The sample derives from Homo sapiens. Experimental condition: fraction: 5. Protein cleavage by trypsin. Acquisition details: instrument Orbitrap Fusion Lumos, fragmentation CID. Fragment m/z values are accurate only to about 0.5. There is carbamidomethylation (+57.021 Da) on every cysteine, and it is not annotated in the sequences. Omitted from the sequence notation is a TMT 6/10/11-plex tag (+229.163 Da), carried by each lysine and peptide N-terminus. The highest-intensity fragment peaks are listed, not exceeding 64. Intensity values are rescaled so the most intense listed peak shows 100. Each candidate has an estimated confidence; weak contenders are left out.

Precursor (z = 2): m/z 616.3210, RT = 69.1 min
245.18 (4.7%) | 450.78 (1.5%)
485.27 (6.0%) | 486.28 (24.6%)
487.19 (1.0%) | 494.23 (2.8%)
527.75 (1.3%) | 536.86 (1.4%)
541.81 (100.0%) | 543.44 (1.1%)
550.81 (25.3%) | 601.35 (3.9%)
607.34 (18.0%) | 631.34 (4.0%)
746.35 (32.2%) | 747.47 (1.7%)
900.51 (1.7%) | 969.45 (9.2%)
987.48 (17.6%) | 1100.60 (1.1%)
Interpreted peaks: y2 +LL at 245.18 | y5 +PGS at 486.28 | y6 +D at 601.35 | b4 at 631.34 | b5 +D at 746.35 | b7 +PG at 900.51 | b8 +S at 987.48 | b9 +L at 1100.60 | b3-17 at 485.27 | b8-18 at 969.45 | precursor-18^2 at 607.34 | y5 13C at 487.19 | b5 13C at 747.47
Top candidate: GQSEDPGSLL - almost certain, 99%
Formula: C49[13C]4H87N12[15N]O20
Theoretical neutral mass: 1230.6295 Da
Precursor error: -1.7 ppm
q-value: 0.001
Protein: Amino acid transporter heavy chain SLC3A2 (SLC3A2, P08195)
Protein's organism: Homo sapiens
Precursor neutral mass: 1230.627 Da
Peptide ends: one end was not made by the enzyme